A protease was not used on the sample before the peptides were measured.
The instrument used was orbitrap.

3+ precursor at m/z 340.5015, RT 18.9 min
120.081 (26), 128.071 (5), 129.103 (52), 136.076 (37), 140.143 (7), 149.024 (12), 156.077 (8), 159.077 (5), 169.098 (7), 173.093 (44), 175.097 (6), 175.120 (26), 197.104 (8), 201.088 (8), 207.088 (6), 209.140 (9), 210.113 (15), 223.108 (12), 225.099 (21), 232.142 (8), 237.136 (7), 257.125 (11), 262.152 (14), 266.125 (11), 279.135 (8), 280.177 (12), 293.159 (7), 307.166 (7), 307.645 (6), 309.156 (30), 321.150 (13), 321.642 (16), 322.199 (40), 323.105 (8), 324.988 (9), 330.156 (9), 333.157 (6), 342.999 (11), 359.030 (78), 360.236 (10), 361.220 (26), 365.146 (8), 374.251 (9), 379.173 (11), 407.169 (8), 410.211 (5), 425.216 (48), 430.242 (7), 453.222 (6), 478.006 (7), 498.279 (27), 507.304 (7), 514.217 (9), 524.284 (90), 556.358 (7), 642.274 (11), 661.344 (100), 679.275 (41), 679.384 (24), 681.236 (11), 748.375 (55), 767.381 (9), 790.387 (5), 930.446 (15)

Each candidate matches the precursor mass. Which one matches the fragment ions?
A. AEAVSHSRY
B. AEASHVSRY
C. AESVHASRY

B, namely AEASHVSRY.

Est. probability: 99%
Annotated peaks: {"y5": 661.34, "y4": 524.28, "y6": 748.38, "y3": 425.22, "a2": 173.09, "imm(Y)": 136.08, "y8-H2O": 930.45, "b2": 201.09, "y7++": 410.21}